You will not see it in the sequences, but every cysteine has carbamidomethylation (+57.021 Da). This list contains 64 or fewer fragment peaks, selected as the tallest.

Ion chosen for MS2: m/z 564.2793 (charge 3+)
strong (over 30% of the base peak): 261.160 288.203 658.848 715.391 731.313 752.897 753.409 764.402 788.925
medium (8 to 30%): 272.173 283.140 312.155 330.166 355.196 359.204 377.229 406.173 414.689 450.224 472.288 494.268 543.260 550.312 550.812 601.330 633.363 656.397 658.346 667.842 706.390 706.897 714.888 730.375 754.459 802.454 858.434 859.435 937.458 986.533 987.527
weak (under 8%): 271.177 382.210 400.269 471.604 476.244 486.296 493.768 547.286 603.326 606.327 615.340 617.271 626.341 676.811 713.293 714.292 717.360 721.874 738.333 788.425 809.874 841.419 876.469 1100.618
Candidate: ACQEKNPVMFLEPK (prob. 99%)
Modified residues: only the fixed ones; Theoretical neutral mass: 1689.8218 Da; Mass error: -3.4 ppm; Intensity explained: 17%; Backbone bonds with an ion: 7 of 13; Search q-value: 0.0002; Protein's organism: Myxococcus xanthus; Precursor neutral mass: 1689.816 Da; Specificity: one end was not made by the enzyme; Stretches of unproven order: A1-C2, Q3-K5, L11-K14
Fragment ions: {"486.296": "y4", "633.363": "y5", "764.402": "y6", "730.375": "y12²⁺", "617.271": "b5", "731.313": "b6", "414.689": "b7²⁺", "355.196": "y3-H2O", "615.340": "y5-H2O", "721.874": "y12-NH3²⁺", "713.293": "b6-H2O", "714.292": "b6-NH3", "406.173": "b7-NH3²⁺"}

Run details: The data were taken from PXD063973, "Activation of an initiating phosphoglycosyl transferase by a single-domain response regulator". Source species: Myxococcus xanthus DK 1622. The sample: strain: DK1622 background; material: cells. Proteins were subjected to digestion with trypsin. The instrument was Orbitrap Exploris 480, and the fragmentation method was HCD.